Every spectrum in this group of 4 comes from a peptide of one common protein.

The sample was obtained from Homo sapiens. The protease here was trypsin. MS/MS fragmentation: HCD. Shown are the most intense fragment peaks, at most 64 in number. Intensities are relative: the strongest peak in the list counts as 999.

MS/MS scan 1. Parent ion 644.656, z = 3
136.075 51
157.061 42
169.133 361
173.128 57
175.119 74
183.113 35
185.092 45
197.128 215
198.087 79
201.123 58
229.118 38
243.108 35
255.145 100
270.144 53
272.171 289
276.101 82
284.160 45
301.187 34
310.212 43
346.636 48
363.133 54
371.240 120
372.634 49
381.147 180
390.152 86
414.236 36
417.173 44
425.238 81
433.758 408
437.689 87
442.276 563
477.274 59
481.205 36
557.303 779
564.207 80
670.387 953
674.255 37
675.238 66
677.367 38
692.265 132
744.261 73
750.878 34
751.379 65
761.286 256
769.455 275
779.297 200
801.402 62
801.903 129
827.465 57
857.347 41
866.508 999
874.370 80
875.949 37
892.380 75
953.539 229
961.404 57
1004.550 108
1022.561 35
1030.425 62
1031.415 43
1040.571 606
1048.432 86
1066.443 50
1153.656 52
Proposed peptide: AGM(ox)SSNQSISSPVLDAVPR
Probability correct: 0.99
Peak labels:
136.075 51 unknown
157.061 42 unknown
169.133 361 int. PV-CO
173.128 57 int. SI-CO
175.119 74 y1+
183.113 35 int. SI-H2O
185.092 45 int. SP
197.128 215 int. PV
198.087 79 unknown
201.123 58 int. SI
229.118 38 int. LD
243.108 35 int. NQ
255.145 100 y2-NH3+
270.144 53 unknown
272.171 289 y2+
276.101 82 b3+
284.160 45 int. SPV
301.187 34 unknown
310.212 43 int. PVL
346.636 48 unknown
363.133 54 b4+
371.240 120 y3+
372.634 49 unknown
381.147 180 unknown
390.152 86 unknown
414.236 36 unknown
417.173 44 int. SSNQ
425.238 81 int. PVLD
433.758 408 y8++
437.689 87 unknown
442.276 563 y4+
477.274 59 y9++
481.205 36 unknown
557.303 779 y5+
564.207 80 b6+
670.387 953 y6+
674.255 37 b7-H2O+
675.238 66 b7-NH3+
677.367 38 unknown
692.265 132 b7+
744.261 73 unknown
750.878 34 unknown
751.379 65 unknown
761.286 256 b8-H2O+
769.455 275 y7+
779.297 200 b8+
801.402 62 unknown
801.903 129 unknown
827.465 57 unknown
857.347 41 unknown
866.508 999 y8+
874.370 80 b9-H2O+
875.949 37 unknown
892.380 75 b9+
953.539 229 y9+
961.404 57 b10-H2O+
1004.550 108 unknown
1022.561 35 y10-H2O+
1030.425 62 unknown
1031.415 43 unknown
1040.571 606 y10+
1048.432 86 b11-H2O+
1066.443 50 b11+
1153.656 52 y11+

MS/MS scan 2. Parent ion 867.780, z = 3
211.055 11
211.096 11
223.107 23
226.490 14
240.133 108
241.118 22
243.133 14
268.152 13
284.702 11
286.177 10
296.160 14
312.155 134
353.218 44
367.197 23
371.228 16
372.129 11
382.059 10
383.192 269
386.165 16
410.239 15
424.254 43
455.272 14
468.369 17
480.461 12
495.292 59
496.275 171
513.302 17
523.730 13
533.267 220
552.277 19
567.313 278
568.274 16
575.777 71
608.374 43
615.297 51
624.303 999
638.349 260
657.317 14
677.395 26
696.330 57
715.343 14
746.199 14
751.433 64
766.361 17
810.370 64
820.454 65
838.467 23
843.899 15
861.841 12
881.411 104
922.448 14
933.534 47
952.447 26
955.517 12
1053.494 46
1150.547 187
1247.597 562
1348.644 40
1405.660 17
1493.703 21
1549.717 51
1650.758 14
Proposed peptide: (ac)-TPAALAALSLTGSGTPPTAANYPSSSR
Probability correct: 0.99
Peak labels:
211.055 11 unknown
211.096 11 unknown
223.107 23 b2-H2O+
226.490 14 unknown
240.133 108 int. PAA
241.118 22 b2+
243.133 14 unknown
268.152 13 unknown
284.702 11 unknown
286.177 10 unknown
296.160 14 int. TPP
312.155 134 b3+
353.218 44 int. PAAL
367.197 23 int. PPTA
371.228 16 unknown
372.129 11 unknown
382.059 10 unknown
383.192 269 b4+
386.165 16 unknown
410.239 15 unknown
424.254 43 int. PAALA
455.272 14 unknown
468.369 17 unknown
480.461 12 unknown
495.292 59 int. PAALAA
496.275 171 b5+
513.302 17 unknown
523.730 13 unknown
533.267 220 y5+
552.277 19 int. PPTAAN
567.313 278 b6+
568.274 16 unknown
575.777 71 y11++
608.374 43 unknown
615.297 51 y12-H2O++
624.303 999 y12++
638.349 260 b7+
657.317 14 unknown
677.395 26 unknown
696.330 57 y6+
715.343 14 unknown
746.199 14 unknown
751.433 64 b8+
766.361 17 y16-H2O++
810.370 64 y7+
820.454 65 b9-H2O+
838.467 23 b9+
843.899 15 unknown
861.841 12 unknown
881.411 104 y8+
922.448 14 unknown
933.534 47 b10-H2O+
952.447 26 y9+
955.517 12 unknown
1053.494 46 y10+
1150.547 187 y11+
1247.597 562 y12+
1348.644 40 y13+
1405.660 17 y14+
1493.703 21 unknown
1549.717 51 y16+
1650.758 14 y17+

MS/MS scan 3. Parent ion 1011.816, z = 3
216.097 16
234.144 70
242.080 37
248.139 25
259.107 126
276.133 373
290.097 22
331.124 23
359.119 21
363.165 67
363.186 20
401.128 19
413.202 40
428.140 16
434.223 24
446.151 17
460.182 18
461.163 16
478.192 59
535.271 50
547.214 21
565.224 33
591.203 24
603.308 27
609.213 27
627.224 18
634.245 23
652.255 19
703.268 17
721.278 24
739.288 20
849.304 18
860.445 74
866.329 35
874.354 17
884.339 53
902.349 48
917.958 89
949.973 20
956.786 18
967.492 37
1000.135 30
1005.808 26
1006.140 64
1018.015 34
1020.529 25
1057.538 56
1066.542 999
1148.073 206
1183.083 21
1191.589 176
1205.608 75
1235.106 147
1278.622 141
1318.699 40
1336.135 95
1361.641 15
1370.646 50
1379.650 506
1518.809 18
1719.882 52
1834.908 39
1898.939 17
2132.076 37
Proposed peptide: FQSDSSSYPTVDSNSLLGQSRLETAESK
Probability correct: 0.99
Peak labels:
216.097 16 int. QS
234.144 70 y2+
242.080 37 unknown
248.139 25 a2+
259.107 126 b2-NH3+
276.133 373 b2+
290.097 22 int. SDS
331.124 23 int. QSD
359.119 21 unknown
363.165 67 b3+
363.186 20 y3+
401.128 19 unknown
413.202 40 int. PTVD
428.140 16 unknown
434.223 24 y4+
446.151 17 unknown
460.182 18 b4-H2O+
461.163 16 b4-NH3+
478.192 59 b4+
535.271 50 y5+
547.214 21 b5-H2O+
565.224 33 b5+
591.203 24 unknown
603.308 27 y11++
609.213 27 unknown
627.224 18 unknown
634.245 23 b6-H2O+
652.255 19 b6+
703.268 17 unknown
721.278 24 b7-H2O+
739.288 20 b7+
849.304 18 unknown
860.445 74 y16++
866.329 35 unknown
874.354 17 a8+
884.339 53 b8-H2O+
902.349 48 b8+
917.958 89 y17++
949.973 20 unknown
956.786 18 unknown
967.492 37 y18++
1000.135 30 unknown
1005.808 26 precursor-H2O+++
1006.140 64 precursor-NH3+++
1018.015 34 y19++
1020.529 25 y9+
1057.538 56 y20-H2O++
1066.542 999 y20++
1148.073 206 y21++
1183.083 21 y22-NH3++
1191.589 176 y22++
1205.608 75 y11+
1235.106 147 y23++
1278.622 141 y24++
1318.699 40 y12+
1336.135 95 b25++
1361.641 15 unknown
1370.646 50 y26-H2O++
1379.650 506 y26++
1518.809 18 y14+
1719.882 52 y16+
1834.908 39 y17+
1898.939 17 unknown
2132.076 37 y20+

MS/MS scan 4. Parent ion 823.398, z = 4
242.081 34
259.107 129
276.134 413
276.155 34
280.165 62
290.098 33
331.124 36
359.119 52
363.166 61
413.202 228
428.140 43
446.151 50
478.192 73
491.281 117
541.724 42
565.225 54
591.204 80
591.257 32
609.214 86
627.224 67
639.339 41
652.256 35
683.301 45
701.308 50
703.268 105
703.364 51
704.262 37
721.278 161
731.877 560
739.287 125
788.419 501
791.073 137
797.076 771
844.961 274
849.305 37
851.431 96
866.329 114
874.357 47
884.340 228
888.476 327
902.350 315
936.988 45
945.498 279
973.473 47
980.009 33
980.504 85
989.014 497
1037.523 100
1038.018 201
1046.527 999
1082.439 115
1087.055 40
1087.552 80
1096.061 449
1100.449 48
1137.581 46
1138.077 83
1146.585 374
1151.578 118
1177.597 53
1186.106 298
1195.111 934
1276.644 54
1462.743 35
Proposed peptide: FQSDSSSYPTVDSNSLLGQSRLETAESKEK
Probability correct: 0.99
Peak labels:
242.081 34 unknown
259.107 129 b2-NH3+
276.134 413 b2+
276.155 34 y2+
280.165 62 unknown
290.098 33 int. SDS
331.124 36 int. QSD
359.119 52 unknown
363.166 61 b3+
413.202 228 int. PTVD
428.140 43 unknown
446.151 50 unknown
478.192 73 b4+
491.281 117 y4+
541.724 42 unknown
565.225 54 b5+
591.204 80 unknown
591.257 32 unknown
609.214 86 unknown
627.224 67 unknown
639.339 41 y11++
652.256 35 b6+
683.301 45 unknown
701.308 50 unknown
703.268 105 unknown
703.364 51 y12++
704.262 37 unknown
721.278 161 b7-H2O+
731.877 560 y13++
739.287 125 b7+
788.419 501 y14++
791.073 137 unknown
797.076 771 y22+++
844.961 274 y15++
849.305 37 unknown
851.431 96 y23+++
866.329 114 unknown
874.357 47 a8+
884.340 228 b8-H2O+
888.476 327 y16++
902.350 315 b8+
936.988 45 y17-NH3++
945.498 279 y17++
973.473 47 unknown
980.009 33 y18-H2O++
980.504 85 y18-NH3++
989.014 497 y18++
1037.523 100 y19-H2O++
1038.018 201 y19-NH3++
1046.527 999 y19++
1082.439 115 b10-H2O+
1087.055 40 y20-H2O++
1087.552 80 y20-NH3++
1096.061 449 y20++
1100.449 48 b10+
1137.581 46 y21-H2O++
1138.077 83 y21-NH3++
1146.585 374 y21++
1151.578 118 unknown
1177.597 53 unknown
1186.106 298 y22-H2O++
1195.111 934 y22++
1276.644 54 y23++
1462.743 35 y13+

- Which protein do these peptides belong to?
  Serine/arginine repetitive matrix protein 2 (SRRM2, Q9UQ35).